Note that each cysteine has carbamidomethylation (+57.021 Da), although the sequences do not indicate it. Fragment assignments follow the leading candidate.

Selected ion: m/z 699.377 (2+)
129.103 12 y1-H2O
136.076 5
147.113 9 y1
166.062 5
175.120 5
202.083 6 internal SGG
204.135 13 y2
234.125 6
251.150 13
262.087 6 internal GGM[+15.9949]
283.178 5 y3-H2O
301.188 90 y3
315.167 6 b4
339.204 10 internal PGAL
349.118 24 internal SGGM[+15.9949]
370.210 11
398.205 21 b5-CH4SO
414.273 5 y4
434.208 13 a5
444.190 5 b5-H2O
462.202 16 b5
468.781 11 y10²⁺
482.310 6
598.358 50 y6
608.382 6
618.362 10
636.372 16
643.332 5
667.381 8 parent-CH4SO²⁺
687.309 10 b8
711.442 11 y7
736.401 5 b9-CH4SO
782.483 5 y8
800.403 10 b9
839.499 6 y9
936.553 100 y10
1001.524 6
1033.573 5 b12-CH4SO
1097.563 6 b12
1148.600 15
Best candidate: LSGGM[+15.9949]PGALPSLPGK
P(correct): 99%
Not ruled out: none close
Monoisotopic mass: 1396.7384 Da
Share of listed intensity explained: 81%
Bond coverage: 10 of 14
Protein's organism: Homo sapiens
Order not shown by the fragments: L1-G4, P10-S11

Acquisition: Taxonomy: Homo sapiens. Fragmentation: HCD.